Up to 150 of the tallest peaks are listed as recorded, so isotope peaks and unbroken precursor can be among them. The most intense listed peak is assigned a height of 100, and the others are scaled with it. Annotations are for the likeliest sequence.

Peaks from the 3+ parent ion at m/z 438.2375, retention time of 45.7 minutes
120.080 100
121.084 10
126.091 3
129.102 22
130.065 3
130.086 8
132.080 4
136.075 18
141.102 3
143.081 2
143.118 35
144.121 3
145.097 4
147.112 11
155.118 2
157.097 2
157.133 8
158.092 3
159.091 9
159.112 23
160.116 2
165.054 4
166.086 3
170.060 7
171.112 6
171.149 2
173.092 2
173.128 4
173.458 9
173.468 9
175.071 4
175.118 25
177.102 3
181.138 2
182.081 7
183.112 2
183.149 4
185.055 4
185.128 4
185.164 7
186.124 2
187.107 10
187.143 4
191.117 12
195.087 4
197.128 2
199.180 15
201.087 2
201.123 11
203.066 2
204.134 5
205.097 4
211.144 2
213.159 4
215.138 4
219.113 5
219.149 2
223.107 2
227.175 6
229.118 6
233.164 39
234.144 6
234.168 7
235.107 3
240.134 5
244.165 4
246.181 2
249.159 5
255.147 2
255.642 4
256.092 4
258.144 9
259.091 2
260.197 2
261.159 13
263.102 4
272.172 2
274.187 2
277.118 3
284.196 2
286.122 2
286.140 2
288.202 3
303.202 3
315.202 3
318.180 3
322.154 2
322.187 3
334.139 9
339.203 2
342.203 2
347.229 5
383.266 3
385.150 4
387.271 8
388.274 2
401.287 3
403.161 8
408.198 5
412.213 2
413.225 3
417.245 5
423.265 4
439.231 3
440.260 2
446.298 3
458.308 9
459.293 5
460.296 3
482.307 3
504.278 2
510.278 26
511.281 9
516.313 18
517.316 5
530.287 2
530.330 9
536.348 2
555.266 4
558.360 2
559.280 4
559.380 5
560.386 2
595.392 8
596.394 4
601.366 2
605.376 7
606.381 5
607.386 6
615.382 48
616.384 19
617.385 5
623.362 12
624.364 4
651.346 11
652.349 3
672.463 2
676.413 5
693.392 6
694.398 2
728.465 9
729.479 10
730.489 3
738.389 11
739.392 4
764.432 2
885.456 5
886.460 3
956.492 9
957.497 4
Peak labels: 120.080 [F immonium]; 121.084 [F immonium 13C]; 143.118 [a2]; 144.121 [a2 13C]; 158.092 [y1-NH3]; 171.112 [b2]; 175.118 [y1]; 240.134 [b3-H2O]; 255.642 [y4^2+]; 258.144 [b3]; 318.180 [int. VAF]; 334.139 [int. AFD]; 339.203 [b4-H2O]; 413.225 [y3]; 510.278 [y4]; 511.281 [y4 13C]; 623.362 [y5]; 624.364 [y5 13C]; 738.389 [y6]; 739.392 [y6 13C]; 885.456 [y7]; 886.460 [y7 13C]; 956.492 [y8]; 957.497 [y8 13C]
Proposed sequence: GLSVAFDLPTHR
Estimated confidence: almost certain, 99%
Theoretical neutral mass: 1311.6935 Da
Bonds covered: 9 of 11
Neutral mass: 1311.691 Da
Order taken from the database: G1-L2, T10-H11

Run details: The digest was prepared with trypsin. Fragment spectra were generated by HCD and measured on Orbitrap Fusion.